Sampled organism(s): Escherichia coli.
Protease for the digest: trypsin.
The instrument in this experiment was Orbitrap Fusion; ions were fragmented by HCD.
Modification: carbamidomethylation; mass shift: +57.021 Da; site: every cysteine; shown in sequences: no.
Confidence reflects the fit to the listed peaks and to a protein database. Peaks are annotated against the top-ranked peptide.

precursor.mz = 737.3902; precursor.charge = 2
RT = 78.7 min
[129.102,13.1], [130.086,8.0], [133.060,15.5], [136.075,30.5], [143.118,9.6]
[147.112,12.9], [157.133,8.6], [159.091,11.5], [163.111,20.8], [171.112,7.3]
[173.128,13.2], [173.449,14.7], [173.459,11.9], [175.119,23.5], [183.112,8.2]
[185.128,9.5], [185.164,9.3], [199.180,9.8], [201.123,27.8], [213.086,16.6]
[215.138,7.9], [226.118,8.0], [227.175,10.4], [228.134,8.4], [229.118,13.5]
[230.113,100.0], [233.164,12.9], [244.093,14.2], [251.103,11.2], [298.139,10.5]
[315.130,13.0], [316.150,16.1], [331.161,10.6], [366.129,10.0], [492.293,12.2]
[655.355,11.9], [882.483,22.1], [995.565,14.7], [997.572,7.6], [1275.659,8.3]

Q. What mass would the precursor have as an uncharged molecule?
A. Neutral mass = 2 × (m/z − 1.00728) = 1472.766 Da.

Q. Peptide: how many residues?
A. 12 residues long.

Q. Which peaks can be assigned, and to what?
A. 136.075 imm. Y, 201.123 b2, 175.119 y1, 882.483 y7, 316.150 b3, 995.565 y8, 173.128 a2, 492.293 y4, 655.355 y5, 298.139 b3-H2O, 366.129 SDY internal, 183.112 b2-H2O

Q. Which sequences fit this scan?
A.
#1 ISDYLNLYGFLR 0.99

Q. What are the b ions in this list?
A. b2 and b3.

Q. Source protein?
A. Glutathionyl-hydroquinone reductase YqjG (yqjG, P42620), residues 264 to 275.

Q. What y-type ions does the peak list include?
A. y1, y4, y5, y7 and y8.

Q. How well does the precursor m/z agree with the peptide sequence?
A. Theoretical m/z 737.3905; mass error -0.4 ppm.